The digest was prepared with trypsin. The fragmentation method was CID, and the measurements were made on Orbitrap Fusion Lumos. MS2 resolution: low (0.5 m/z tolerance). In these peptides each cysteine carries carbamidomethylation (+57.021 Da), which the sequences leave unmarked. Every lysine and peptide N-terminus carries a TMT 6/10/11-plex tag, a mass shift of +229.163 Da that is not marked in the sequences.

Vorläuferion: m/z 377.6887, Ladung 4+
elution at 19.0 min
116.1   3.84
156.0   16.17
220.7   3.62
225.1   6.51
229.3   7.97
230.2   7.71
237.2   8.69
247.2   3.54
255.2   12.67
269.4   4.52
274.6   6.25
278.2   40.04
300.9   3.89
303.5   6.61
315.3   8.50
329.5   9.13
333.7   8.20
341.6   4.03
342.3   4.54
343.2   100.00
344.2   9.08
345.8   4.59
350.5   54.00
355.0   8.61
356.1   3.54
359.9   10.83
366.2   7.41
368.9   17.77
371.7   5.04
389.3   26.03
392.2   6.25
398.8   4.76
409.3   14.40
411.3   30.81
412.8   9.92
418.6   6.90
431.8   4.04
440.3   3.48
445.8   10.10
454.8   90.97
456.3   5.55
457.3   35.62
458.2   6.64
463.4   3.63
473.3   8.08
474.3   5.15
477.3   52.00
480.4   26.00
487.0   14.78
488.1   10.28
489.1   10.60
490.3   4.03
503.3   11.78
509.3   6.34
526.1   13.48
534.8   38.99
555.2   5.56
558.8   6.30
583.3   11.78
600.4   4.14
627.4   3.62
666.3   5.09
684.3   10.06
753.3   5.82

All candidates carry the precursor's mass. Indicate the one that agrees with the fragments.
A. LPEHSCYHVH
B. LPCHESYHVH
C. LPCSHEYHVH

Choice C, LPCSHEYHVH. Matched b and y fragment ions: 14 for A, 18 for B and 23 for C.

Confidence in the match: 99%
Ion assignments: 156.0 y1+, 255.2 y2+, 278.2 y4++, 315.3 a1+, 333.7 y5-H2O++, 343.2 b1+, 389.3 y9+++, 392.2 y3+, 411.3 y6++, 412.8 b5++, 440.3 b2+, 445.8 y7-H2O++ or b9-H2O+++, 454.8 y7++, 477.3 b6++, 534.8 y8++, 555.2 y4+, 558.8 b7++, 583.3 y9++, 600.4 b3+, 627.4 b8++, 684.3 y5+